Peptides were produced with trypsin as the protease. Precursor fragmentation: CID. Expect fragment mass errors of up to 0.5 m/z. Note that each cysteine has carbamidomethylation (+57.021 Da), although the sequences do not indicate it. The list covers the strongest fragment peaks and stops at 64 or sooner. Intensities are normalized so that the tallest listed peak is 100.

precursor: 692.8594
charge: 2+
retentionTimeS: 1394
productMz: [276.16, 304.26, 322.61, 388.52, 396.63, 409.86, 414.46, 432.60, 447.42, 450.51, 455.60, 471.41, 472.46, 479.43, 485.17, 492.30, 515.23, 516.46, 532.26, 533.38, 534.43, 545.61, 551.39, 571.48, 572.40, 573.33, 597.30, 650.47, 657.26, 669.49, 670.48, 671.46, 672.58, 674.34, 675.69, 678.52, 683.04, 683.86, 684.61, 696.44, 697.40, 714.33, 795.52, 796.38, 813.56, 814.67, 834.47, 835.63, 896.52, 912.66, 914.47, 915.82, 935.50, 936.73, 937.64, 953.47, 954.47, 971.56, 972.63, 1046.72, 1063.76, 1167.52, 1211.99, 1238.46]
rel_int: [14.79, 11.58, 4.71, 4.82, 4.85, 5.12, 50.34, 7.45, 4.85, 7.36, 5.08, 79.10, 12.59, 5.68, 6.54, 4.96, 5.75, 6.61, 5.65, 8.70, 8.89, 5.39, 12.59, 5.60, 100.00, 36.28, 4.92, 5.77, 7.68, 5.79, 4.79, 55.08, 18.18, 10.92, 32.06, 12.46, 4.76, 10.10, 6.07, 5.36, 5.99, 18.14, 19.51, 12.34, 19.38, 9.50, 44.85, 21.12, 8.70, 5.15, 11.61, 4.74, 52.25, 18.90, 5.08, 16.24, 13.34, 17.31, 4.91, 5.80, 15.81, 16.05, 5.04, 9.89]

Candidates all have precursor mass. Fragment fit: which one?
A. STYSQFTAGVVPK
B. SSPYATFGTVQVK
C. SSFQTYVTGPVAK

Candidate C. b and y ions that find a matching peak: 4 for A, 2 for B and 17 for C.

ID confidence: confident, 99%
Fragment assignments:
304.26,b3-H2O
414.46,y4
471.41,y5
472.46,y5 iso1
532.26,y10^2
533.38,b5-H2O
534.43,b5-NH3
551.39,b5
572.40,y6
573.33,y6 iso1
671.46,y7
672.58,y7 iso1
683.86,p-H2O^2
696.44,b6-H2O
697.40,b6-NH3
714.33,b6
795.52,b7-H2O
813.56,b7
814.67,b7 iso1
834.47,y8
835.63,y8 iso1
896.52,b8-H2O
914.47,b8
935.50,y9
953.47,b9-H2O
971.56,b9
972.63,b9 iso1
1046.72,y10-NH3
1063.76,y10
1167.52,b11
1238.46,b12